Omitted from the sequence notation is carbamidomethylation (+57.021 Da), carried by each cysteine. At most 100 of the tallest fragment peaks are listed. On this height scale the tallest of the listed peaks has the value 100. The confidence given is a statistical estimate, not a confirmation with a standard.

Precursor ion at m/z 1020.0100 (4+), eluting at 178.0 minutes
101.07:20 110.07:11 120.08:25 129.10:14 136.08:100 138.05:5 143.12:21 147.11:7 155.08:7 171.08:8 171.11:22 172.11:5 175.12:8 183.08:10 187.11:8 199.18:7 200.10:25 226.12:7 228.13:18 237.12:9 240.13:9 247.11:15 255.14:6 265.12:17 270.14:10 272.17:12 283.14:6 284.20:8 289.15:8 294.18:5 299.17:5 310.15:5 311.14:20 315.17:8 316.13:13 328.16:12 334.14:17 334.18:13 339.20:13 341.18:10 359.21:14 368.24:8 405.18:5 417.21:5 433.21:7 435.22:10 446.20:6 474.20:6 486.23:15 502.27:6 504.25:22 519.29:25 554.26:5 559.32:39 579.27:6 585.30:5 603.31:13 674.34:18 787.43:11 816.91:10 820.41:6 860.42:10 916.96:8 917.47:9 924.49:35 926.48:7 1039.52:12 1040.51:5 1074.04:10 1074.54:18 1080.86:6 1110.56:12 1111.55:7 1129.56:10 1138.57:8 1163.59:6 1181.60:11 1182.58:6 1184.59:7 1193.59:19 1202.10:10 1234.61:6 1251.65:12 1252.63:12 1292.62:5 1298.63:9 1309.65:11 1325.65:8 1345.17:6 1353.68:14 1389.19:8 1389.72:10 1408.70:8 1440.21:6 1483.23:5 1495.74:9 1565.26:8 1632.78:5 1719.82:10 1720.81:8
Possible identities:
* AVYTSVQAQYSTAGFVQQSNLLSHSVQAADHLDSISPR isolated at M+1	strong
Modifications: none
Elemental formula: C177H275N51O60
Theoretical neutral mass: 4075.0035 Da
Matched intensity: 67%
Protein match: Uncharacterized protein FLJ45252 (Q6ZSR9)
Organism: Homo sapiens
Neutral mass: 4076.011 Da (M+1 peak)
Fragment ions: 101.07 imm Q; 110.07 imm H; 120.08 imm F; 136.08 imm Y; 143.12 a2; 171.11 b2; 172.11 internal QA-CO; 175.12 y1; 187.11 internal SV; 200.10 internal QA; 228.13 y4-NH3^2; 237.12 internal YT-CO; 247.11 internal YT-H2O; 255.14 y2-NH3; 265.12 internal YT; 272.17 y2; 299.17 internal VQA; 315.17 internal SVQ; 328.16 internal QAQ; 334.18 b3; 359.21 y3; 417.21 b4-H2O; 435.22 b4; 504.25 b5-H2O; 559.32 y5; 603.31 b6-H2O; 674.34 y6; 787.43 y7; 816.91 y15^2; 820.41 b8; 860.42 y16^2; 916.96 y17^2; 924.49 y8; 926.48 y26^3; 1039.52 y9; 1074.04 y20^2; 1074.54 y20^2+i; 1110.56 y10; 1111.55 b10; 1129.56 y21-NH3^2; 1163.59 y11-H2O; 1181.60 y11; 1193.59 y22-NH3^2; 1202.10 y22^2; 1251.65 y23^2; 1292.62 y12-NH3; 1309.65 y12; 1325.65 b25-H2O^2; 1345.17 y25-NH3^2; 1353.68 y25^2; 1389.19 y26^2; 1408.70 y13; 1483.23 y28^2; 1495.74 y14; 1632.78 y15; 1719.82 y16

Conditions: In terms of species, the sample is from Homo sapiens. Experimental condition: material: peripheral blood mononuclear cells; treatment: inflammatory stimulation plus dexamethasone; extract: nuclear proteins; method: Q Exactive LC-MS/MS. enzyme=trypsin. The fragments were produced by HCD.